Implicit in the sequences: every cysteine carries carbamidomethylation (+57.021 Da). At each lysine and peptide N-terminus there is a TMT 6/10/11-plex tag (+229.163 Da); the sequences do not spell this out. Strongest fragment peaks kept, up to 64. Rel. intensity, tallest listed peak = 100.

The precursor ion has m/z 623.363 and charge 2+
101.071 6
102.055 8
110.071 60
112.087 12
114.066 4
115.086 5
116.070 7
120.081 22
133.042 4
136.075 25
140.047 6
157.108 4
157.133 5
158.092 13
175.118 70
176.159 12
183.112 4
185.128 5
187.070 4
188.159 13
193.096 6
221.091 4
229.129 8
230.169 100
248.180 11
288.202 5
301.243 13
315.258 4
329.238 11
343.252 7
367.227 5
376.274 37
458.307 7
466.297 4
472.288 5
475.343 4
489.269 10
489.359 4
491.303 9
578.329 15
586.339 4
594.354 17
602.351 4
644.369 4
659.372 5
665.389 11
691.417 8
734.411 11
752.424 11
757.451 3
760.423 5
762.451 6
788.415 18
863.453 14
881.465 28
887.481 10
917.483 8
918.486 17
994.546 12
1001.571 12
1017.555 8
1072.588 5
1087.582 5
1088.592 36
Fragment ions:
whole tag	230.169
y1+	175.118
b5+	788.415
a1+	301.243
y1-NH3+	158.092
imm(R-NH3)	112.087
b1+	329.238
b2+	489.269
b6+	887.481
y2-NH3+	229.129
imm(E)	102.055
y8+	917.483
y4+	458.307
a5+	760.423
b4+	659.372
y6+	644.369
b3+	602.351
imm(C(cam))	133.042
y1-H2O+	157.108
y7+	757.451
Assignment: VCLGEVLAR (0.99)
Modified residues: only the fixed ones
Elemental formula: C51[13C]4H97N14[15N]O15S
Calculated monoisotopic mass: 1244.7114 Da
Matched intensity: 39%
Bonds covered: 7 of 8
Residues the ladder does not order: L7-A8

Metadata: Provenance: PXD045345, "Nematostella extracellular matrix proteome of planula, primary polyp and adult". Organism(s): Nematostella vectensis. Digestion of the proteins employed trypsin. The mass spectrometer was Q Exactive.